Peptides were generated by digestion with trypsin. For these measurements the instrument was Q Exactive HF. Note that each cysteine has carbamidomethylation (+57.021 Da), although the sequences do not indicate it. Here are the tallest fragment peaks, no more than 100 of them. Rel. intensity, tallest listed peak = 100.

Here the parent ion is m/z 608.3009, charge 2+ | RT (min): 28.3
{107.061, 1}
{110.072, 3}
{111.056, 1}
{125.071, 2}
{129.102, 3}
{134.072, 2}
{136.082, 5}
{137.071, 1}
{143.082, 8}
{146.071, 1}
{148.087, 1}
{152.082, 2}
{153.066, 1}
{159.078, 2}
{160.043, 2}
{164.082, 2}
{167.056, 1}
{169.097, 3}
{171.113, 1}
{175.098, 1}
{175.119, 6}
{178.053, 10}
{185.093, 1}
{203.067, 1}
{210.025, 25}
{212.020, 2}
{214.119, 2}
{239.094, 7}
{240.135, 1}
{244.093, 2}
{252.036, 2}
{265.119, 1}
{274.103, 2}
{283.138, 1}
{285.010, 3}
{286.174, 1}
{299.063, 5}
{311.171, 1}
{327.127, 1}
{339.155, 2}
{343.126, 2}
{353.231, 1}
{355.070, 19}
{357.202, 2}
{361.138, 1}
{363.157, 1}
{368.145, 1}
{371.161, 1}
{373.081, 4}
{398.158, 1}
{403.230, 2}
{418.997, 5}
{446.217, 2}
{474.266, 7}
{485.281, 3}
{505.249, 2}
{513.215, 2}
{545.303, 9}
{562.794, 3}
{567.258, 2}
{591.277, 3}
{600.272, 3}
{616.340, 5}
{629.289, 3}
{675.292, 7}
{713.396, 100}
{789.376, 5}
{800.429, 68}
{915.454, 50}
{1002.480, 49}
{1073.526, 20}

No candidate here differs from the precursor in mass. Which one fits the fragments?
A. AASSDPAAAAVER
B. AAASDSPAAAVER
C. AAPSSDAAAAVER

AAASDSPAAAVER, option B.

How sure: 99%
Fragment annotation:
125.071	b(2)-H2O
143.082	b(2)
159.078	int(AS)
169.097	int(PA)
171.113	int(AV)
175.119	y(1)
185.093	int(SP)
203.067	int(SD)
214.119	b(3)
240.135	int(PAA)
274.103	int(ASD)
283.138	b(4)-H2O
311.171	int(PAAA)
357.202	y(7)^2
361.138	int(ASDS)
403.230	y(3)
474.266	y(4)
545.303	y(5)
600.272	b(7)
616.340	y(6)
713.396	y(7)
800.429	y(8)
915.454	y(9)
1002.480	y(10)
1073.526	y(11)